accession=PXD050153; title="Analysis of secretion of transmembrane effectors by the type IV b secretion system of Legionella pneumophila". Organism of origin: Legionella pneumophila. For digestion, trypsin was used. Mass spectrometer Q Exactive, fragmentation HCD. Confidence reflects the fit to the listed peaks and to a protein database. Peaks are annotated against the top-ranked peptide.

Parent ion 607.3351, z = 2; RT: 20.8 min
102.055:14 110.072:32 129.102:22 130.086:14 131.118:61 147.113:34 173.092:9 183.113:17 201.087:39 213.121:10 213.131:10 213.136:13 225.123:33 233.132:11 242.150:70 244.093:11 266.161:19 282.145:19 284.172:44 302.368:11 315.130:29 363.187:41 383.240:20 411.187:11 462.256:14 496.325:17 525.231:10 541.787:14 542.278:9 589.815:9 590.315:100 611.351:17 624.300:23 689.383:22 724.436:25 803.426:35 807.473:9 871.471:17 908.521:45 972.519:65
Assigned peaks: 110.072 immonium H | 129.102 y1-H2O | 130.086 y1-NH3 | 147.113 y1 | 225.123 b2-NH3 | 242.150 b2 | 266.161 y2-H2O | 284.172 y2 | 383.240 y3 | 496.325 y4 | 541.787 y9-H2O 2+ | 542.278 y9-NH3 2+ | 611.351 y5 | 724.436 y6 | 807.473 y7-CH4SO | 871.471 y7 | 908.521 y8-CH4SO | 972.519 y8
Matches:
* LQTM[Oxidation]LDIVHK (prob. 99%)
Mods: oxidation on M4
Chemical formula: C53H92N14O16S
Theoretical neutral mass: 1212.6536 Da
Mass error: +1.6 ppm
Intensity explained: 49%
Bonds covered: 8 of 9
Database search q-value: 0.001
Precursor neutral mass: 1212.656 Da
Stretches of unproven order: L1-Q2